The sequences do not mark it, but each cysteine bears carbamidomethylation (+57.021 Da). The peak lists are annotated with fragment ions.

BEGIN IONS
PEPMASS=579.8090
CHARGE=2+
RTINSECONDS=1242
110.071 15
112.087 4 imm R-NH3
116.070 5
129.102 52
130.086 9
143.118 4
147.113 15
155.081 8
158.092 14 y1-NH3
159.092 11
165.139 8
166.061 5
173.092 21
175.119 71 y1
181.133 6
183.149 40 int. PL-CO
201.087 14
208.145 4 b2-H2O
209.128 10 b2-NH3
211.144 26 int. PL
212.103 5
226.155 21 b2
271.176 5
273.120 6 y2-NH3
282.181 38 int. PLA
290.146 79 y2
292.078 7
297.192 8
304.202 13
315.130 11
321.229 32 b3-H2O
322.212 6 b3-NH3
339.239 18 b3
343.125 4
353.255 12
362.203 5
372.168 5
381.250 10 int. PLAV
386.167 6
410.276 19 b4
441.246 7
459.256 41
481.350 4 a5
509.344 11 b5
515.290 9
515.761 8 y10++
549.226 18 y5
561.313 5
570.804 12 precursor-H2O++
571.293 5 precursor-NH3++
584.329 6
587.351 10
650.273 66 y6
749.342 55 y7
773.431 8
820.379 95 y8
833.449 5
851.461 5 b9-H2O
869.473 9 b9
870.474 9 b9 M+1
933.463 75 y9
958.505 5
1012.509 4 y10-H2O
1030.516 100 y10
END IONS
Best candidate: KPLAVTGSDDR 99%
Formula: C48H83N15O18
Theoretical neutral mass: 1157.6041 Da
Explained intensity: 71%
Bond coverage: 8 of 10
Precursor neutral mass: 1157.603 Da
Order not fixed by the main ion series: G7-D9

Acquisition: organism=Homo sapiens. Fragmentation | HCD.